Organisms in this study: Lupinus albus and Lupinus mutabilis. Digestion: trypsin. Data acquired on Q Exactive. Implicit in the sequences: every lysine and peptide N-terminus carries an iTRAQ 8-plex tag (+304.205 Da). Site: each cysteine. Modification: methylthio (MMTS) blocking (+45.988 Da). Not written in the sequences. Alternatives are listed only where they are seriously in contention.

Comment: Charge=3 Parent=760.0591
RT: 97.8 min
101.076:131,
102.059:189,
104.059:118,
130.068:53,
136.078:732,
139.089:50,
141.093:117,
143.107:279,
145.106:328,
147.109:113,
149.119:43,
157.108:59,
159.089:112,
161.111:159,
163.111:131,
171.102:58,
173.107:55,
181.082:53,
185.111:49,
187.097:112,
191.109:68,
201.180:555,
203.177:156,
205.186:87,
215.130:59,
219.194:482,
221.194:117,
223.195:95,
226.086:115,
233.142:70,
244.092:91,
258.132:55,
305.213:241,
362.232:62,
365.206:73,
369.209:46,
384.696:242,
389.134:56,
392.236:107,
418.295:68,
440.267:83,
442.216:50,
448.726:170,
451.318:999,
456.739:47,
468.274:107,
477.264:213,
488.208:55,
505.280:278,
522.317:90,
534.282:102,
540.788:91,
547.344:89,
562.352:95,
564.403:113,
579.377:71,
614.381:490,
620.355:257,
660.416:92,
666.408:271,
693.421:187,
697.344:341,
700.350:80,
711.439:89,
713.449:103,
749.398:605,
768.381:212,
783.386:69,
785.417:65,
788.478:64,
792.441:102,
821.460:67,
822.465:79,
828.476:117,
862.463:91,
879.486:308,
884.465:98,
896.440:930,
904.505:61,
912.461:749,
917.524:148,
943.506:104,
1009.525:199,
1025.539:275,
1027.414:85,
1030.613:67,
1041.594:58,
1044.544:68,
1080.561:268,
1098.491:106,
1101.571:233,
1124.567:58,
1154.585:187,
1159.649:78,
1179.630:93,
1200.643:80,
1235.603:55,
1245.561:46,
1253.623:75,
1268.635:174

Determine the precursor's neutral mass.
M = (m/z − 1.00728) × 3 = 2277.155 Da.

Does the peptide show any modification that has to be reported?
None.

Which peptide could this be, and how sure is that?
SLDEYIENMGENQK, 0.90

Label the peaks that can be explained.
m/z 451.318: y1
m/z 912.461: b5
m/z 136.078: Y immonium
m/z 749.398: b4
m/z 879.486: y5
m/z 1025.539: b6
m/z 620.355: b3
m/z 305.213: intact tag
m/z 693.421: y3
m/z 1154.585: b7
m/z 1268.635: b8
m/z 884.465: a5
m/z 562.352: y2-NH3
m/z 862.463: y5-NH3
m/z 822.465: y4
m/z 1253.623: y8
m/z 579.377: y2
m/z 1124.567: y7
m/z 1235.603: y8-H2O

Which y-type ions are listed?
y1, y2, y3, y4, y5, y7 and y8.

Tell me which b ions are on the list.
b3, b4, b5, b6, b7 and b8.

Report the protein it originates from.
Putative Heat shock protein Hsp90 family (Lalb_Chr17g0341581, A0A6A4NTW0, Lupinus albus), residues 528 to 541.

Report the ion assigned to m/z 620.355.
m/z 620.355 is due to b3, that is, the first 3 residues (SLD), charge 1+.